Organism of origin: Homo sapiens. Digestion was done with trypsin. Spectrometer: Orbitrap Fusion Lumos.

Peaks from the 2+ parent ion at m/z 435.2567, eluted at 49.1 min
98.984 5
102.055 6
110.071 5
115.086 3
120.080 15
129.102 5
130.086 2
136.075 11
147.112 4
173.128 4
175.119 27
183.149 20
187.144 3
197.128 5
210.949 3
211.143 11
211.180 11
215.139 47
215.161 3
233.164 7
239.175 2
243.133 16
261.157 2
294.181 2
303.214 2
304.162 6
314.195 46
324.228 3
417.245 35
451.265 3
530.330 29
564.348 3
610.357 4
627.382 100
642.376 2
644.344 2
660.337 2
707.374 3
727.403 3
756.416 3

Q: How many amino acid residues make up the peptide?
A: Residue count: 7.

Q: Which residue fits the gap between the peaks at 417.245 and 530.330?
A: The residue matching the gap of 113.085 is leucine or isoleucine (L/I), residue mass 113.084.

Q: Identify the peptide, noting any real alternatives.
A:
1) LEPLLER: confident

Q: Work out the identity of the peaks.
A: [(627.382, "y5"), (215.139, "a2"), (314.195, "y5++"), (417.245, "y3"), (530.330, "y4"), (175.119, "y1"), (183.149, "internal PL-CO"), (243.133, "b2"), (211.143, "internal PL"), (304.162, "y2"), (102.055, "imm. E"), (610.357, "y5-NH3"), (324.228, "internal PLL")]

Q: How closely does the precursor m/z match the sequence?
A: Calculated m/z: 435.2582; error: -3.4 ppm.

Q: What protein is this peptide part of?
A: Membrane-associated phosphatidylinositol transfer protein 2 (PITPNM2, Q9BZ72), residues 769 to 775 (shared; other genes: 4).